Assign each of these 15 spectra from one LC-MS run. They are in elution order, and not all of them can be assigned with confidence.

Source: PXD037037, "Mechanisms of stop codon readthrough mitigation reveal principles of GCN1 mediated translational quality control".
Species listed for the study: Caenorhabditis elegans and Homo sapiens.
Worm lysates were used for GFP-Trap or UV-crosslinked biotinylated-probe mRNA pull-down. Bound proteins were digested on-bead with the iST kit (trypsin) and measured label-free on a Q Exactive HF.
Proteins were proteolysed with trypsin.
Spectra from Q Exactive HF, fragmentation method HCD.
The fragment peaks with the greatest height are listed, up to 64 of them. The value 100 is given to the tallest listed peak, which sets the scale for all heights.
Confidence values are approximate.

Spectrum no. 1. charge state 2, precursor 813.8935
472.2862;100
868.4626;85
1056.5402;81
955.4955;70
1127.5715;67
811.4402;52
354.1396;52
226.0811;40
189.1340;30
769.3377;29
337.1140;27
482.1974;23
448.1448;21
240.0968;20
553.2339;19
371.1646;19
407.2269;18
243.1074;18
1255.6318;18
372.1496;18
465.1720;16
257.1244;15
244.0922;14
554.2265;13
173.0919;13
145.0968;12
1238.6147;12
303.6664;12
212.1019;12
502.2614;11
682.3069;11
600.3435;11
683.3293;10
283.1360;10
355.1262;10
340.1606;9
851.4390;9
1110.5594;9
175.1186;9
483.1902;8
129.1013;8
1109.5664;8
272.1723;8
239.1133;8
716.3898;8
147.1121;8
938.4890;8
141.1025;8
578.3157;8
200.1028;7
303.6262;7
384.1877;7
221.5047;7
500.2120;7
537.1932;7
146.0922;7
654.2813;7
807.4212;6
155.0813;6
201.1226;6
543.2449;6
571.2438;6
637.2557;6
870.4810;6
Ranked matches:
1. ENQQATSGPNQPSVR(+14.02), probability 90%
Marked peaks: 145.0968 is int. AT-CO; 155.0813 is int. GP; 173.0919 is int. AT; 189.1340 is y1; 200.1028 is int. QA; 212.1019 is int. PN; 226.0811 is b2-H2O; 243.1074 is int. NQ; 244.0922 is b2; 257.1244 is int. QQ; 340.1606 is int. PNQ; 354.1396 is b3-H2O; 355.1262 is b3-NH3; 371.1646 is int. NQQ; 372.1496 is b3; 472.2862 is y4; 482.1974 is b4-H2O; 500.2120 is b4; 553.2339 is b5-H2O; 571.2438 is b5; 600.3435 is y5; 654.2813 is b6-H2O; 811.4402 is y7; 851.4390 is y8-NH3; 868.4626 is y8; 955.4955 is y9; 1056.5402 is y10; 1109.5664 is y11-H2O; 1110.5594 is y11-NH3; 1127.5715 is y11; 1238.6147 is y12-NH3; 1255.6318 is y12

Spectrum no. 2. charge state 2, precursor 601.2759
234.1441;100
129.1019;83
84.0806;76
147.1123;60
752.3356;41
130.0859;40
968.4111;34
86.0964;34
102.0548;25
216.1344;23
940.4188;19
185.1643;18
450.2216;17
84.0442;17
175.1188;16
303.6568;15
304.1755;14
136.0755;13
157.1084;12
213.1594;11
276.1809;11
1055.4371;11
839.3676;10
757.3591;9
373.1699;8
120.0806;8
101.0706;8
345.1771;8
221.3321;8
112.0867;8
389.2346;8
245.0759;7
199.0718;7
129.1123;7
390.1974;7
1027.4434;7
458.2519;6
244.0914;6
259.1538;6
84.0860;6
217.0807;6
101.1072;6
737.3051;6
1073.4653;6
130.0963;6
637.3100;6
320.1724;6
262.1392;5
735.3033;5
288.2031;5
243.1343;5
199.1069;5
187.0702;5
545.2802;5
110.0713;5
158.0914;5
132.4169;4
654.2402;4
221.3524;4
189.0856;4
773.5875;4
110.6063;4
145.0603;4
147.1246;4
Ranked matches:
1. RFP(+15.99)GYDSESK, probability 65%
2. another sequence or form, probability 35%
Marked peaks: 84.0442 is immonium E-H2O; 84.0806 is immonium K-NH3; 101.1072 is immonium K; 102.0548 is immonium E; 112.0867 is immonium R-NH3; 120.0806 is immonium F; 129.1019 is y1-H2O; 129.1123 is a1; 130.0859 is y1-NH3; 136.0755 is immonium Y; 147.1123 is y1; 189.0856 is int. SE-CO; 199.0718 is int. SE-H2O; 216.1344 is y2-H2O; 217.0807 is int. SE; 234.1441 is y2; 276.1809 is a2; 304.1755 is b2; 345.1771 is y3-H2O; 389.2346 is a3; 450.2216 is y4; 637.3100 is b5; 735.3033 is b6-NH3; 752.3356 is b6; 839.3676 is b7; 940.4188 is a8; 968.4111 is b8; 1027.4434 is y9-H2O; 1055.4371 is b9

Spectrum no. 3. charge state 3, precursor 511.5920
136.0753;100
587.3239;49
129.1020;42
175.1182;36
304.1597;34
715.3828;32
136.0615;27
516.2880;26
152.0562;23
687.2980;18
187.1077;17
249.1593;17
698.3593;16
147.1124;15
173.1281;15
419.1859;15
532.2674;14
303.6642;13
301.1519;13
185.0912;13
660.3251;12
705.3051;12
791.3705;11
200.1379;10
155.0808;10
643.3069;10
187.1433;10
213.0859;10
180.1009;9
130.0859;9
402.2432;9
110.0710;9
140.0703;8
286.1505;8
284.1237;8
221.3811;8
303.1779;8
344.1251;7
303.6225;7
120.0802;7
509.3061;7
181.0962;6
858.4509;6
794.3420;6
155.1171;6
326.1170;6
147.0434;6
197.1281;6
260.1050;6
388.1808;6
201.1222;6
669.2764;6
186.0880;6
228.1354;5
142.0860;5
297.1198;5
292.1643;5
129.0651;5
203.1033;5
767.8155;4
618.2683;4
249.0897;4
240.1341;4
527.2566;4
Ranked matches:
1. NK(+58.01)STESLQANVQR, probability 75%
2. another sequence or form, probability 25%
Marked peaks: 175.1182 is y1; 284.1237 is b2-NH3; 286.1505 is y2-NH3; 301.1519 is b2; 303.1779 is y2; 388.1808 is b3; 402.2432 is y3; 516.2880 is y4; 587.3239 is y5; 618.2683 is b5; 687.2980 is b6-H2O; 698.3593 is y6-NH3; 705.3051 is b6; 715.3828 is y6

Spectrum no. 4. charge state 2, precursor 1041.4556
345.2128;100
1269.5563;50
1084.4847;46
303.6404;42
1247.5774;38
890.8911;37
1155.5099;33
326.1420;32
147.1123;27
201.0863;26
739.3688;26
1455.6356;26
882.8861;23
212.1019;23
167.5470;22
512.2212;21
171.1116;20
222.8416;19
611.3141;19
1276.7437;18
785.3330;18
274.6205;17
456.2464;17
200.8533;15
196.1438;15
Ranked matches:
1. AETPNNWNATEDQHEPTK, probability 99%
Marked peaks: 147.1123 is y1; 201.0863 is b2; 212.1019 is int. PN; 326.1420 is int. PNN; 345.2128 is y3; 456.2464 is y4-H2O; 512.2212 is int. PNNW; 611.3141 is y5; 739.3688 is y6; 785.3330 is y13++; 890.8911 is y15++; 1084.4847 is y9; 1155.5099 is y10; 1269.5563 is y11; 1455.6356 is y12

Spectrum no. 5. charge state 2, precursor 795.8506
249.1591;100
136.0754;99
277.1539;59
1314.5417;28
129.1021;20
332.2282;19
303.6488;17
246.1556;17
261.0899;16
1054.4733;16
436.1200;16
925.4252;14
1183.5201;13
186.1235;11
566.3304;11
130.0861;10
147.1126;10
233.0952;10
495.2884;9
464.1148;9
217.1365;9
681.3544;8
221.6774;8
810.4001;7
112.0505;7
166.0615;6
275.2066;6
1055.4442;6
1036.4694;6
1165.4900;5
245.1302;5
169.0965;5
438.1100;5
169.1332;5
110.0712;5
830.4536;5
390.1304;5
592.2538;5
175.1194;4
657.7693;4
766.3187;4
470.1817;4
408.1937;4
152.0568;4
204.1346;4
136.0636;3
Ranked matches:
1. YLMEEDEDAYK(+57.02)K, probability 75%
2. another sequence or form, probability 25%
Marked peaks: 129.1021 is y1-H2O; 130.0861 is y1-NH3; 136.0754 is immonium Y; 147.1126 is y1; 217.1365 is int. LM-CO; 233.0952 is int. ME-CO; 245.1302 is int. LM; 249.1591 is a2; 261.0899 is int. ME; 277.1539 is b2; 332.2282 is y2; 390.1304 is int. MEE; 408.1937 is b3; 495.2884 is y3; 566.3304 is y4; 592.2538 is y9++; 657.7693 is y10++; 681.3544 is y5; 810.4001 is y6; 925.4252 is y7; 1036.4694 is y8-H2O; 1054.4733 is y8; 1165.4900 is y9-H2O; 1183.5201 is y9; 1314.5417 is y10

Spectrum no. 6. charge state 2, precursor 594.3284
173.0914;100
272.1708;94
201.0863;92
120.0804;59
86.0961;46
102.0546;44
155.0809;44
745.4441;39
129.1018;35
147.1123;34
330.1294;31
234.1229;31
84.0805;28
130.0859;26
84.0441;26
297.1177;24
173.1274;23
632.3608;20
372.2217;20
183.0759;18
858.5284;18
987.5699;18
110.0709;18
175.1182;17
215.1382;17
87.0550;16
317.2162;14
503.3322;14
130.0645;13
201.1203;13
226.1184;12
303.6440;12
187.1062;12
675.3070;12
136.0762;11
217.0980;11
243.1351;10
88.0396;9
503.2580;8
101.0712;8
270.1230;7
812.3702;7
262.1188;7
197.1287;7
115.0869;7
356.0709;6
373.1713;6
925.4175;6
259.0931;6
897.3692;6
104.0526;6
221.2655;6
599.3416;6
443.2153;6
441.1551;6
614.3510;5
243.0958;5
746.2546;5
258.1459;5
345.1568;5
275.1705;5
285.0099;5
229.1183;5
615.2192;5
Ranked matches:
1. AEEILEK(+58.01)GLK, probability 75%
2. another sequence or form, probability 25%
Marked peaks: 84.0441 is immonium E-H2O; 84.0805 is immonium K-NH3; 86.0961 is immonium L/I; 102.0546 is immonium E; 129.1018 is y1-H2O; 130.0859 is y1-NH3; 147.1123 is y1; 173.0914 is a2; 183.0759 is b2-H2O; 201.0863 is b2; 317.2162 is y3; 330.1294 is b3; 373.1713 is int. EK(+58.01)G; 443.2153 is b4; 614.3510 is y5-H2O; 632.3608 is y5; 745.4441 is y6; 858.5284 is y7; 987.5699 is y8

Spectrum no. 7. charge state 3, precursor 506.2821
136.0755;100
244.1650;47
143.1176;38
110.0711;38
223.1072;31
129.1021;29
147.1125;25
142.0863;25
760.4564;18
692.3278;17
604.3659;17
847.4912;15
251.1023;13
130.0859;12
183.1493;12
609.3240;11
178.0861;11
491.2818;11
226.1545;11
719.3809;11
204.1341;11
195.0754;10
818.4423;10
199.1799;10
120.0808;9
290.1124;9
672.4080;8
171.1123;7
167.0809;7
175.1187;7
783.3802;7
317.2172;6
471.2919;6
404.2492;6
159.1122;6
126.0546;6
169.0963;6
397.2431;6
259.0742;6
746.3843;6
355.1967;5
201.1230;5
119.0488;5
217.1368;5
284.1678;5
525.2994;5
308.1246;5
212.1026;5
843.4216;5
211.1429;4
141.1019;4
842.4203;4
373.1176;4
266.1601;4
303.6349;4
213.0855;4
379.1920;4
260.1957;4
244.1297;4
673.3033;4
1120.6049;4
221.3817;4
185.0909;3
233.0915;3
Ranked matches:
1. K(+58.01)PLPDHVSIVEPK, probability 35%
2. another sequence or form, probability 65%
Marked peaks: 110.0711 is immonium H; 129.1021 is y1-H2O; 130.0859 is y1-NH3; 147.1125 is y1; 159.1122 is a1; 226.1545 is y2-H2O; 244.1650 is y2; 355.1967 is y3-H2O; 397.2431 is b3; 609.3240 is b5; 746.3843 is b6; 1120.6049 is y10

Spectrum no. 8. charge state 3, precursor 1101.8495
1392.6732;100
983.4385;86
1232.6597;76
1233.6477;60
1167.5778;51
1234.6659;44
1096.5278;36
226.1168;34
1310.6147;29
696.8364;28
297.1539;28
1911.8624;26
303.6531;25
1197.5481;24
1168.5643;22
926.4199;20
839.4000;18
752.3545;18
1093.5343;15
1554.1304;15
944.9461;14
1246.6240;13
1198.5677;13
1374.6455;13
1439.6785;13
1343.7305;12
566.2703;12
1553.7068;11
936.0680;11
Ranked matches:
1. VM(+15.99)SNLVEHN(+0.98)GVLESEAGQPQALGSSGTC(+57.02)SSLK, probability 70%
2. VM(+15.99)SN(+0.98)LVEHNGVLESEAGQPQALGSSGTC(+57.02)SSLK, probability 15%
3. another sequence or form, probability 15%
Marked peaks (first sequence): 226.1168 is int. QP; 297.1539 is int. PQA; 696.8364 is y14++; 752.3545 is y7; 839.4000 is y8; 926.4199 is y9; 983.4385 is y10; 1096.5278 is y11; 1167.5778 is y12; 1197.5481 is b11; 1310.6147 is b12; 1374.6455 is y14-H2O; 1392.6732 is y14; 1439.6785 is b13; 1911.8624 is b18

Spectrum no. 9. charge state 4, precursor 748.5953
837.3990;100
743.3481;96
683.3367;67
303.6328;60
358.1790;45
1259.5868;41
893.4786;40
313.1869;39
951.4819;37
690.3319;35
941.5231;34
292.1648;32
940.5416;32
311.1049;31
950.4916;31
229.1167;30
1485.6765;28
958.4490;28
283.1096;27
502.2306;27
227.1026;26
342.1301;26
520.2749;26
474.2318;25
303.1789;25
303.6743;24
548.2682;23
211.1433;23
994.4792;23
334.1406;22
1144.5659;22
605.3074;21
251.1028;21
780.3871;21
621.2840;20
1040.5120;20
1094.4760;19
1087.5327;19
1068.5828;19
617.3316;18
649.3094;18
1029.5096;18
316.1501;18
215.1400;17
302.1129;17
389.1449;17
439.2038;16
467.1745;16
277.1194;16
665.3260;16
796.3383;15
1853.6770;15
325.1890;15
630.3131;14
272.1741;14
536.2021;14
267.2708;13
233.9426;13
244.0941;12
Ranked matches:
1. YKVEYPIM(+15.99)YSTDPEN(+0.98)GHIFNC(+57.02)IQR, probability 40%
2. another sequence or form, probability 60%
Marked peaks: 292.1648 is b2; 303.1789 is y2; 342.1301 is int. DPE; 358.1790 is int. PIM(+15.99); 467.1745 is int. YSTD; 520.2749 is b4; 665.3260 is b5-H2O; 683.3367 is b5; 690.3319 is y5; 743.3481 is y12++; 780.3871 is b6; 837.3990 is y6; 893.4786 is b7; 950.4916 is y7; 1040.5120 is b8; 1087.5327 is y8; 1144.5659 is y9; 1259.5868 is y10; 1485.6765 is y12

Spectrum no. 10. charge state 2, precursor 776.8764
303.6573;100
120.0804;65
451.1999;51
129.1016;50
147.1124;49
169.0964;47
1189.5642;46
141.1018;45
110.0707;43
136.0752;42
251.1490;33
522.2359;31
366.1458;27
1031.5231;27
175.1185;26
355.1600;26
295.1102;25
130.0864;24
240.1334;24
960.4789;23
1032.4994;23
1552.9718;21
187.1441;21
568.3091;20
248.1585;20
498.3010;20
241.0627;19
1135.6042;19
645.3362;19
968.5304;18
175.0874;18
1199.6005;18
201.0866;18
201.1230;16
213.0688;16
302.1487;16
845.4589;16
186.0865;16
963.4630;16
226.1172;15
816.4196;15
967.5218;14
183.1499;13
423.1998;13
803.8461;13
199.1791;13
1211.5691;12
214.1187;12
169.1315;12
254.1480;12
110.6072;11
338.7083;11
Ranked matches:
1. C(+39.99)PLPAADSLM(+15.99)HLTK, probability 75%
2. another sequence or form, probability 25%
Marked peaks: 110.0707 is immonium H; 129.1016 is y1-H2O; 130.0864 is y1-NH3; 147.1124 is y1; 213.0688 is a2; 240.1334 is int. PAA; 241.0627 is b2; 248.1585 is y2; 355.1600 is int. PAAD; 451.1999 is b4; 498.3010 is y4; 522.2359 is b5; 645.3362 is y5; 845.4589 is y7; 960.4789 is y8; 967.5218 is y9-CH4SO; 1031.5231 is y9; 1135.6042 is y11-CH4SO; 1199.6005 is y11

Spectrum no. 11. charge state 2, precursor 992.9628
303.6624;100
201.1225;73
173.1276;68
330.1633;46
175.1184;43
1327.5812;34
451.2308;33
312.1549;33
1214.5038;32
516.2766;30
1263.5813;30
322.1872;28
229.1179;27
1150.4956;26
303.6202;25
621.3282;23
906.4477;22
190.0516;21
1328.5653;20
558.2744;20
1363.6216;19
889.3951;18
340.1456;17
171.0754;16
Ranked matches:
1. SLEVEVLEDDM(+15.99)SAVEFR selected as M+1, probability 99%
Marked peaks: 173.1276 is a2; 175.1184 is y1; 201.1225 is b2; 229.1179 is int. EV; 312.1549 is b3-H2O; 322.1872 is y2; 330.1633 is b3; 451.2308 is y3; 558.2744 is b5; 621.3282 is y5; 1150.4956 is y10-CH4SO; 1214.5038 is y10; 1263.5813 is y11-CH4SO; 1327.5812 is y11

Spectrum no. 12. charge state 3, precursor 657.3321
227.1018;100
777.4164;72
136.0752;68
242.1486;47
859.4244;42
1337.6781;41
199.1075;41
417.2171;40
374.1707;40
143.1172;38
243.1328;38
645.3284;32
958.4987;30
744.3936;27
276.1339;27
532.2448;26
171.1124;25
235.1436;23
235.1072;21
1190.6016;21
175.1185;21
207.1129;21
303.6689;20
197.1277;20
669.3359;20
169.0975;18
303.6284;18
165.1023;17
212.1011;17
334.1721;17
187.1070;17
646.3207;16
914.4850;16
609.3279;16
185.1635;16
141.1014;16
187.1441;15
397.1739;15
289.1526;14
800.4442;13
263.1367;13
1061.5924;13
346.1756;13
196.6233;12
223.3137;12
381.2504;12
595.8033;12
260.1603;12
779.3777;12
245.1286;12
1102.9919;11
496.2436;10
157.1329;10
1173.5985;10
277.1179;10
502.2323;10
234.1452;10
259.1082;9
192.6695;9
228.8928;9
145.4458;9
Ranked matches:
1. K(+58.01)LTGKDVNFEFPEFQL, probability 40%
2. another sequence or form, probability 60%
Marked peaks: 242.1486 is y2-H2O; 243.1328 is y2-NH3; 260.1603 is y2; 595.8033 is b10++; 669.3359 is b11++; 800.4442 is b7; 914.4850 is b8; 1173.5985 is b10-NH3; 1190.6016 is b10; 1337.6781 is b11

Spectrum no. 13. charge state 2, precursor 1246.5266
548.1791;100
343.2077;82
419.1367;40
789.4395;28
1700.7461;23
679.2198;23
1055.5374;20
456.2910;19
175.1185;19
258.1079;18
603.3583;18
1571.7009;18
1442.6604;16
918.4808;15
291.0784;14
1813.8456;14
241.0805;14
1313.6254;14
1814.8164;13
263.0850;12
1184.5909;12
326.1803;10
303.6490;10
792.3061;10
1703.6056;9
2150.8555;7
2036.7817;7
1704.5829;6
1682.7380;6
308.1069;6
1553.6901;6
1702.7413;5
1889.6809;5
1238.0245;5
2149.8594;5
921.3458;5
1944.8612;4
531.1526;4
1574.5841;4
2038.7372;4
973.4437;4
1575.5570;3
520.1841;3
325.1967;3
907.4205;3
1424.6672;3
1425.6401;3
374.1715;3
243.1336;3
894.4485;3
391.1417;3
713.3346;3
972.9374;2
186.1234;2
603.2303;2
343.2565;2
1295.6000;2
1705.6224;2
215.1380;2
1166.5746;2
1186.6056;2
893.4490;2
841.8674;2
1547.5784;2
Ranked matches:
1. C(+39.99)FQEMLEEEEEHEWFIPAR, probability 75%
2. another sequence or form, probability 25%
Marked peaks: 175.1185 is y1; 215.1380 is int. LE-CO; 243.1336 is int. LE; 258.1079 is int. QE; 263.0850 is a2; 291.0784 is b2; 325.1967 is y3-H2O; 326.1803 is y3-NH3; 343.2077 is y3; 374.1715 is int. EML; 391.1417 is a3; 419.1367 is b3; 456.2910 is y4; 520.1841 is a4; 531.1526 is b4-NH3; 548.1791 is b4; 603.3583 is y5; 679.2198 is b5; 789.4395 is y6; 792.3061 is b6; 841.8674 is y13-H2O++; 907.4205 is y14++; 918.4808 is y7; 921.3458 is b7; 972.9374 is y15++; 973.4437 is y15++ isotope; 1055.5374 is y8; 1166.5746 is y9-H2O; 1184.5909 is y9; 1238.0245 is prec-NH3++; 1295.6000 is y10-H2O; 1313.6254 is y10; 1424.6672 is y11-H2O; 1425.6401 is y11-NH3; 1442.6604 is y11; 1553.6901 is y12-H2O; 1571.7009 is y12; 1574.5841 is b12; 1682.7380 is y13-H2O; 1700.7461 is y13; 1703.6056 is b13; 1813.8456 is y14; 1889.6809 is b14; 1944.8612 is y15; 2036.7817 is b15; 2149.8594 is b16; 2150.8555 is b16 isotope

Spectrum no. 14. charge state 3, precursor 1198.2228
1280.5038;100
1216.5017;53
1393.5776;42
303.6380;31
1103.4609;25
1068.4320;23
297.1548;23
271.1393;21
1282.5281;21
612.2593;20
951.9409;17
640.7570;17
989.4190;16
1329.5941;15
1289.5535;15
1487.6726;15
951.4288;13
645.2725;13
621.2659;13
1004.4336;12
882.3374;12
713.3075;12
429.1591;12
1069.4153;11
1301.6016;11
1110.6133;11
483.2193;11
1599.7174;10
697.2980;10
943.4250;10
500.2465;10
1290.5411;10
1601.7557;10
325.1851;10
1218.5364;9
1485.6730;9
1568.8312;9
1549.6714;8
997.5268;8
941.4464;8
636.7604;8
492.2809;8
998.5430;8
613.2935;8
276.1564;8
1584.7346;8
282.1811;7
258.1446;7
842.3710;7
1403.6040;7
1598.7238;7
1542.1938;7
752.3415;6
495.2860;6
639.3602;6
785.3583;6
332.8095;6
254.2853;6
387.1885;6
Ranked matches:
1. VVPAQGEETFENWLTQVNGVLPDWNM(+15.99)SEEEK selected as M+1, probability 75%
2. VVPAQGEETFENWLTQVN(+0.98)GVLPDWNM(+15.99)SEEEK, probability 10%
Marked peaks (first sequence): 258.1446 is y2-H2O; 271.1393 is int. VNG; 276.1564 is y2; 297.1548 is int. PAQ; 387.1885 is y3-H2O; 483.2193 is int. PAQGE; 495.2860 is b5; 612.2593 is int. PAQGEE; 621.2659 is y5; 640.7570 is y10++; 697.2980 is y11++; 882.3374 is y7; 1004.4336 is y8-CH4SO; 1068.4320 is y8; 1216.5017 is y10-CH4SO; 1280.5038 is y10; 1301.6016 is b12; 1329.5941 is y11-CH4SO; 1393.5776 is y11; 1485.6730 is y13-CH4SO; 1487.6726 is b13; 1549.6714 is y13; 1599.7174 is y14-CH4SO

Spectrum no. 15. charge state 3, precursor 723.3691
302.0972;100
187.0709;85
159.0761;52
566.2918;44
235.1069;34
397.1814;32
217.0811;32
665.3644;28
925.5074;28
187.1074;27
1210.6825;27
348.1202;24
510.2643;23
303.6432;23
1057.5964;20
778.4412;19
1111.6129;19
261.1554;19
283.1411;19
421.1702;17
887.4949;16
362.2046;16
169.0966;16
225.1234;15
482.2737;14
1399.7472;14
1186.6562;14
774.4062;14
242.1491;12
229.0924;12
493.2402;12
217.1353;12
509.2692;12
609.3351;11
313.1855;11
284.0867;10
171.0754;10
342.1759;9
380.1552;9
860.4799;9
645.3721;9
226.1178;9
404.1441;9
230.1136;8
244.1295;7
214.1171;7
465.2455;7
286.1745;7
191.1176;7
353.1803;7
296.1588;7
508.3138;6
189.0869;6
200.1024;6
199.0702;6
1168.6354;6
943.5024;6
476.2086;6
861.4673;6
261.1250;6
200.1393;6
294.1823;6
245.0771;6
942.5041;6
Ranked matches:
1. GEDFPANNIVK(+58.01)FLVGFTNK, probability 75%
2. another sequence or form, probability 25%
Marked peaks: 159.0761 is a2; 169.0966 is int. PA; 187.0709 is b2; 217.0811 is int. ED-CO; 229.0924 is int. NN; 244.1295 is y2-NH3; 245.0771 is int. ED; 261.1554 is y2; 283.1411 is int. PAN; 284.0867 is b3-H2O; 286.1745 is int. VK(+58.01); 302.0972 is b3; 342.1759 is int. NNI; 362.2046 is y3; 397.1814 is int. PANN; 509.2692 is y4; 510.2643 is int. PANNI; 566.2918 is y5; 609.3351 is int. PANNIV; 665.3644 is y6; 778.4412 is y7; 860.4799 is y15++; 925.5074 is y8; 1111.6129 is y9; 1210.6825 is y10